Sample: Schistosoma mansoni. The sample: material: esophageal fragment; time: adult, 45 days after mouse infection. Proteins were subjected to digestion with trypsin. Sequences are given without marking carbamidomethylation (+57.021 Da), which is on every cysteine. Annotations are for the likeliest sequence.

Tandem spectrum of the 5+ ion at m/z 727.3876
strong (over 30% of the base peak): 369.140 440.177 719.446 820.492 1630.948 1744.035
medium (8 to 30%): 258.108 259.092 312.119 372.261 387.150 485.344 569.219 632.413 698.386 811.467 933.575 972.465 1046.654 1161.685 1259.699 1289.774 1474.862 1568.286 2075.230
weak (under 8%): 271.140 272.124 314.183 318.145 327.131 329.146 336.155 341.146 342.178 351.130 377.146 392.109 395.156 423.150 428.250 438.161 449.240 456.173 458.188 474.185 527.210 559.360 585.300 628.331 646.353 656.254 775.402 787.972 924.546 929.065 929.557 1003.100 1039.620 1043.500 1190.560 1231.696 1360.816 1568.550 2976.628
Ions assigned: 258.108 (int. EQ), 259.092 (b2), 271.140 (int. GVN), 272.124 (int. AEA), 314.183 (int. NAK), 318.145 (int. TSF-H2O), 329.146 (int. EQA), 336.155 (int. TSF), 342.178 (int. GVNA), 369.140 (b3-H2O), 372.261 (y3), 387.150 (b3), 428.250 (int. AEKV), 440.177 (b4-H2O), 449.240 (int. LTSF), 458.188 (b4), 485.344 (y4), 569.219 (b5-H2O), 632.413 (y5), 719.446 (y6), 820.492 (y7), 929.065 (y17^2+), 933.575 (y8), 1046.654 (y9), 1161.685 (y10), 1289.774 (y11), 1360.816 (y12), 1474.862 (y13), 1630.948 (y15), 1744.035 (y16), 2075.230 (y19)
Best hit: EEQAEADGTAEAEKVAFLLGVNAKDLLTSFLKPK
Estimated probability: 0.99
Modifications: none | Precursor error: +0.9 ppm | Explained intensity: 73% | Backbone bonds with an ion: 18 of 33 | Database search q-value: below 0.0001 | Order not shown by the fragments: E5-V15, A16-F17, G20-V21, K32-K34